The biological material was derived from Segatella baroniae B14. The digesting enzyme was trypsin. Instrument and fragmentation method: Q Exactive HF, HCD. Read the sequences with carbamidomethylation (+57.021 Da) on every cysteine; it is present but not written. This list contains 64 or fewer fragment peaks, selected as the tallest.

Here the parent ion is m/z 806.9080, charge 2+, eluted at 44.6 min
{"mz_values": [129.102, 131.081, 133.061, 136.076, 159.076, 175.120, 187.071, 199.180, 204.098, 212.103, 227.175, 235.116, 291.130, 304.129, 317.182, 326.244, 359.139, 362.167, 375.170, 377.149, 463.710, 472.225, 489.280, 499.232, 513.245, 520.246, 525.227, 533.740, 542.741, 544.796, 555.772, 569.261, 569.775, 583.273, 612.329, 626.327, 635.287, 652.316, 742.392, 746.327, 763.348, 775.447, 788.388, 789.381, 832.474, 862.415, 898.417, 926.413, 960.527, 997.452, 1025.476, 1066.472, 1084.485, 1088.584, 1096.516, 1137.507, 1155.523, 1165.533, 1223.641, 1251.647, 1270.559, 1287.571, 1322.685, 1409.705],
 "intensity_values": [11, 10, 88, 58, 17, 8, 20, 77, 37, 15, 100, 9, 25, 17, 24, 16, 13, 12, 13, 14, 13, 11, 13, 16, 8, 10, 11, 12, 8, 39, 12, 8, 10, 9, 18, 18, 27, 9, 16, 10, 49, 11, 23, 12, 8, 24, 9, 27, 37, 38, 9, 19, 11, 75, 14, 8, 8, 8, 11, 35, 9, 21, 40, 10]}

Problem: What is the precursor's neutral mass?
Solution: The calculation (m/z − 1.00728) × 2 returns 1611.801 Da.

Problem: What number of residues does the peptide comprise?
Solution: It has 15 residues.

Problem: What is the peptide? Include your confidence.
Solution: LIVPHSQGQQYASAN
Estimated probability: 99%

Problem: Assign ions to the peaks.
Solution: 227.175: b2+, 133.061: y1+, 199.180: a2+, 1088.584: b10+, 136.076: immonium Y, 1322.685: b12+, 544.796: b10++, 204.098: y2+, 960.527: b9+, 1251.647: b11+, 635.287: int(PHSQGQ), 291.130: y3+, 1287.571: y12+, 187.071: y2-NH3+, 626.327: b11++, 159.076: int(AS), 326.244: b3+, 362.167: y4+, 525.227: y5+, 775.447: b7+, 131.081: int(AS-CO), 1409.705: b13+, 832.474: b8+

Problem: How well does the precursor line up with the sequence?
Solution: The computed m/z is 806.9075; the error is therefore +0.6 ppm.

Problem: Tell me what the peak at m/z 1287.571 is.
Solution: What appears at m/z 1287.571 is y12+, namely the last 12 residues (PHSQGQQYASAN), charge 1+.

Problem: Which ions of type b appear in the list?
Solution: b2, b3, b7, b8, b9, b10, b11, b12 and b13.

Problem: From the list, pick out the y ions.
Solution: y1, y2, y3, y4, y5 and y12.